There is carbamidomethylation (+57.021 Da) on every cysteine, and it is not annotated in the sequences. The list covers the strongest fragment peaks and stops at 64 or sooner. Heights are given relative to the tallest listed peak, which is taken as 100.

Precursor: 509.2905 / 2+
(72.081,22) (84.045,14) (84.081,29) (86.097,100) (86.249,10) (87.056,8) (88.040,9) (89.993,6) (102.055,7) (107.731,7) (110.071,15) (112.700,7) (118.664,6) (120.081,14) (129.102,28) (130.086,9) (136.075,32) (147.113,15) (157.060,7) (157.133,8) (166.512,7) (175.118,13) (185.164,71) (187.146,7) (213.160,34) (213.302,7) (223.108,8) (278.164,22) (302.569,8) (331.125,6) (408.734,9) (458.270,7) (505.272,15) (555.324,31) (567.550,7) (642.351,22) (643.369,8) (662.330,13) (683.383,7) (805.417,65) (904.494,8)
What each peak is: [(175.118, "y(1) +R"), (458.270, "y(4) +PVS"), (555.324, "y(5) +P"), (278.164, "y(5)(2+)"), (642.351, "y(6) +S"), (805.417, "y(7) +Y"), (904.494, "y(8) +V"), (213.160, "b(2) +IV"), (185.164, "a(2)"), (72.081, "imm. V"), (86.097, "imm. L/I"), (136.075, "imm. Y")]
Proposed peptide: IVYSPPVSR (prob. 0.99)
Modifications: none | Molecular formula: C47H76N12O13 | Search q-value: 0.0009 | Protein: quinol--cytochrome-c reductase (ASPBRDRAFT_40102, A0A1L9UTA2) | Precursor neutral mass: 1016.566 Da

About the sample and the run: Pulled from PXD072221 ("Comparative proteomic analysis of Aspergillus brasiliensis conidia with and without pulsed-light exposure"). Organism of origin: Aspergillus brasiliensis CBS 101740. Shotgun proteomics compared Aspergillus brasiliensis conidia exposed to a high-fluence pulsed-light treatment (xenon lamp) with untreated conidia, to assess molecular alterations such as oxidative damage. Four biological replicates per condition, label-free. The sample: strain: CBS 101740; material: conidia; treatment: pulsed light; dose: 1.24 J/cm2. Digestion was done with trypsin. Instrument = Q Exactive HF.